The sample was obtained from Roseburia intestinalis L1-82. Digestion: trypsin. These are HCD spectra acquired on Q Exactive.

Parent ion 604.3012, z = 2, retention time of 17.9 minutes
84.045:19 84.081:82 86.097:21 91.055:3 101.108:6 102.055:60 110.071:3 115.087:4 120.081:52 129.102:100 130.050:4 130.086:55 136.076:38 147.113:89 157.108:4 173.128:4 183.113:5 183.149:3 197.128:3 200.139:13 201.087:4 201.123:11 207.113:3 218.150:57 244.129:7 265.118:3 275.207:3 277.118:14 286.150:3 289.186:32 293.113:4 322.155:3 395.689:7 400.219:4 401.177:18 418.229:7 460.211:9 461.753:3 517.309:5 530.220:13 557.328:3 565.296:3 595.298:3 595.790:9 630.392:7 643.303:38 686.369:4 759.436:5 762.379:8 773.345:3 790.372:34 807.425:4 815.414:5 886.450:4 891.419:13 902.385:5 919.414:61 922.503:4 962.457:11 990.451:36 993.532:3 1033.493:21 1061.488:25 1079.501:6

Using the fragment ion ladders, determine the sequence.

Taking the precursor at m/z 604.3012 with its charge of 2+, we get a neutral mass of 1206.588 Da.

In the y series, reading runs from the C-terminus and begins at water plus a proton (19.018):
y1 147.113: +128.095 = K
y2 218.150: +71.037 = A
y3 289.186: +71.036 = A
y4 418.229: +129.043 = E
y5 565.296: +147.067 = F
y7 807.425: +242.129 = a gap that may be E + L/I, or K + N (this step gives no order)
Remainder from the last y ion to MH+: 400.17 = unidentified residues

Start at 1.007 (a proton) and follow the b series from the N-terminus:
b2 286.150: +285.143 = a gap that may be E + R, or V + W (this step gives no order)
b3 401.177: +115.027 = D
b4 530.220: +129.043 = E
b5 643.303: +113.083 = L/I
b6 790.372: +147.069 = F
b7 919.414: +129.042 = E
b8 990.451: +71.037 = A
b9 1061.488: +71.037 = A
End of the b ladder to MH+ - H2O: 128.10 = K

Putting the steps together: [285.143]DELFEAAK. This is not a full sequence. L = Leu or Ile.

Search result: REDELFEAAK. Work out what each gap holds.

RE accounts for the 285.143 gap (calc. 285.144).
Whole peptide: calculated 1206.588 Da, measured 1206.588.

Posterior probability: 99%
Peak assignments: y1 (147.113), y2 (218.150), y3 (289.186), y4 (418.229), y5 (565.296), y7 (807.425), b2 (286.150), b3 (401.177), b4 (530.220), b5 (643.303), b5++ (322.155), b6 (790.372), b6++ (395.689), b7 (919.414), b7++ (460.211), b8 (990.451), b9 (1061.488), y1-H2O (129.102), y1-NH3 (130.086), y2-H2O (200.139), y2-NH3 (201.123), y4-H2O (400.219), b6-NH3 (773.345), b7-NH3 (902.385), a6 (762.379), a7 (891.419), a8 (962.457), a9 (1033.493), precursor-H2O++ (595.298), precursor-NH3++ (595.790), int(EA) (201.087), int(FE) (277.118), Imm-E-H2O (84.045), Imm-K-NH3 (84.081), Imm-L/I (86.097), Imm-K (101.108), Imm-E (102.055), Imm-F (120.081)